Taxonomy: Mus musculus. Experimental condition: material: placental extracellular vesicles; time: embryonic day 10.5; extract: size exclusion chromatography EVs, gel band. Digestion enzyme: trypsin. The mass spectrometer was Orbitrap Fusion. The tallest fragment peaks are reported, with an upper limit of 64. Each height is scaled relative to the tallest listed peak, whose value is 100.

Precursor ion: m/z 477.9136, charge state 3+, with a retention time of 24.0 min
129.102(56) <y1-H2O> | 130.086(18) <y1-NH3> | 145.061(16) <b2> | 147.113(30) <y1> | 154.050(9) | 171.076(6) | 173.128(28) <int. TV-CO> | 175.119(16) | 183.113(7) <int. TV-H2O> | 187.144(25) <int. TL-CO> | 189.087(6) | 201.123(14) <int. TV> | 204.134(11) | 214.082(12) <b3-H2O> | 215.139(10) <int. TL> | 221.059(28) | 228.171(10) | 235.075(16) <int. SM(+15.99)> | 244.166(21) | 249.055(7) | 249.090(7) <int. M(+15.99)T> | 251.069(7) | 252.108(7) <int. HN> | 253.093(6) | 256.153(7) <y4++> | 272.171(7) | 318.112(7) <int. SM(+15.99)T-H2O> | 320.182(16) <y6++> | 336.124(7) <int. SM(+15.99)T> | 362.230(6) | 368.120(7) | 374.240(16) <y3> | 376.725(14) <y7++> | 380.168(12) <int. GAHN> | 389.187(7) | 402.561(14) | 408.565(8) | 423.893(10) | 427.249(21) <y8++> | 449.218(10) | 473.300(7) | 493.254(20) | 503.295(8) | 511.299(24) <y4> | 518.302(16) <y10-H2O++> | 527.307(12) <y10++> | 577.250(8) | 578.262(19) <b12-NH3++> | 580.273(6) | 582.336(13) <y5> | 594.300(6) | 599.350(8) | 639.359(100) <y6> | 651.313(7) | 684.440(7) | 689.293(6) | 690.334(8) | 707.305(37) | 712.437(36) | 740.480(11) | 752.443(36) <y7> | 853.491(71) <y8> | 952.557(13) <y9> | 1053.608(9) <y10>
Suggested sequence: GSSM(+15.99)TVTLGAHNIK, probability 99%
Intensity explained: 64%
Bond coverage: 10 of 13
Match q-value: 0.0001
Protein match: Granzyme C (Gzmc, P08882)
Residues: 68-81
Taxon: Mus musculus
Measured neutral mass: 1430.719 Da
Residues the ladder does not order: G1-S2, S3-M4, N12-I13